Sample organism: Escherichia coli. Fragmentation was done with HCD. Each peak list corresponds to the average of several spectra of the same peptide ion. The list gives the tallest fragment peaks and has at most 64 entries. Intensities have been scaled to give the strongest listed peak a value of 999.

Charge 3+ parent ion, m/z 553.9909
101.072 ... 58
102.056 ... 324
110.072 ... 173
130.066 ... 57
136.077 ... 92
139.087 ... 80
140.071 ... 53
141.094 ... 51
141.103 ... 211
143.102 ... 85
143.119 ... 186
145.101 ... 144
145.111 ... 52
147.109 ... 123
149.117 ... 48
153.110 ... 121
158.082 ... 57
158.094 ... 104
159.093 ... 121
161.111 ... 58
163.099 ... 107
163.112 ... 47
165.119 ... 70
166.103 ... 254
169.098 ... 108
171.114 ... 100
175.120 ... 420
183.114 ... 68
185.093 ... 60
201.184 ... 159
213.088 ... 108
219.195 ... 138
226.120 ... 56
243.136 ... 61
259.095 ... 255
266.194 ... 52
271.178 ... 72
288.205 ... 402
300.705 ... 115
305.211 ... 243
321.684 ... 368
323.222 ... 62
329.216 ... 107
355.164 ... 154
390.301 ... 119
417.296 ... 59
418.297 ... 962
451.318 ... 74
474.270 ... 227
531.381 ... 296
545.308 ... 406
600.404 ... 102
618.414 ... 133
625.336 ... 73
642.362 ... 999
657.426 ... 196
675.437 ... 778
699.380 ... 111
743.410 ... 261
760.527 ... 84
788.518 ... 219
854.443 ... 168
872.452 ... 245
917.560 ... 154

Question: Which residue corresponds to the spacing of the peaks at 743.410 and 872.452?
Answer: Delta = 129.042; match: glutamate (E) (residue mass 129.043).

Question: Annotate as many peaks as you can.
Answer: 175.120 is y1+ +R | 288.205 is y2+ +L | 474.270 is y4+ +GE | 545.308 is y5+ +A | 642.362 is y6+ +P | 321.684 is y6++ | 743.410 is y7+ +T | 872.452 is y8+ +E | 418.297 is b1+ +(+304.21)-L | 531.381 is b2+ +L | 618.414 is b3+ +S | 675.437 is b4+ +G | 788.518 is b5+ +I | 917.560 is b6+ +E | 158.094 is y1-NH3+ | 271.178 is y2-NH3+ | 625.336 is y6-NH3+ | 854.443 is y8-H2O+ | 600.404 is b3-H2O+ | 657.426 is b4-H2O+ | 390.301 is a1+ | 760.527 is a5+ | 141.103 is PA-CO internal | 143.119 is GI-CO internal | 169.098 is PA internal | 171.114 is GI internal | 226.120 is PAG internal | 243.136 is IE internal | 355.164 is PAGE internal | 102.056 is E immonium | 305.211 is intact tag

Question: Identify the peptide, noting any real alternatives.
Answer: (+304.21)-LLSGIETPAGELR (confidence 99%)

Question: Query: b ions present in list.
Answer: b1, b2, b3, b4, b5 and b6.

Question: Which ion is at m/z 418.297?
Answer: The signal at m/z 418.297 is annotated b1+: the first residue (L), charge 1+.

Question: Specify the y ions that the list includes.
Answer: y1, y2, y4, y5, y6, y7 and y8.